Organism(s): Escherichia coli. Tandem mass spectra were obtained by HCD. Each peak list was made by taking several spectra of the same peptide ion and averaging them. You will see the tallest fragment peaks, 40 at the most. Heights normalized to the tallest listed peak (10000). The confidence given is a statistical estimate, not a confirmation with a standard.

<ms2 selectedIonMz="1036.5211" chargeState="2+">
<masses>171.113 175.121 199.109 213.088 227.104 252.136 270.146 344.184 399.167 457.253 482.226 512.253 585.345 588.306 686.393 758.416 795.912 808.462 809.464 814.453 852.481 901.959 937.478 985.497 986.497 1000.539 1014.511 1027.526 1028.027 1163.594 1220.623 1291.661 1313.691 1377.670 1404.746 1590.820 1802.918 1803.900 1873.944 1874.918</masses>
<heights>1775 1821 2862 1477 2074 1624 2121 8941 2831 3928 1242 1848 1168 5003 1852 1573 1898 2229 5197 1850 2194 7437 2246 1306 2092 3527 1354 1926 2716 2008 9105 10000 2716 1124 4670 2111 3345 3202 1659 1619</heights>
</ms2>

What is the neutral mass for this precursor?
Neutral mass = 2 × (m/z − 1.00728) = 2071.028 Da.

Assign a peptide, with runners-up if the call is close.
TPAPDWLAGYWQTKGPQR
Certainty: 99%

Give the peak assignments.
* 171.113 = a2
* 175.121 = y1
* 199.109 = b2
* 213.088 = PD internal
* 252.136 = b3-H2O
* 270.146 = b3
* 399.167 = PDW internal
* 457.253 = y4
* 482.226 = b5
* 512.253 = PDWL internal
* 585.345 = y5
* 686.393 = y6
* 795.912 = y13++
* 814.453 = y7
* 901.959 = y15++
* 937.478 = y16++
* 1000.539 = y8
* 1027.526 = p-H2O++
* 1028.027 = p-NH3++
* 1163.594 = y9
* 1220.623 = y10
* 1291.661 = y11
* 1404.746 = y12
* 1590.820 = y13
* 1802.918 = y15
* 1803.900 = y15 13C
* 1873.944 = y16
* 1874.918 = y16 13C

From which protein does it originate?
Uncharacterized lipoprotein YedD (yedD, P31063), residues 28 to 45.

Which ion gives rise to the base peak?
m/z 1291.661, ion y11, the last 11 residues (AGYWQTKGPQR), charge 1+.

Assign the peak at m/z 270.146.
Ion b3 is the peak at m/z 270.146: the first 3 residues (TPA), charge 1+.

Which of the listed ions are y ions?
y1, y4, y5, y6, y7, y8, y9, y10, y11, y12, y13, y15 and y16.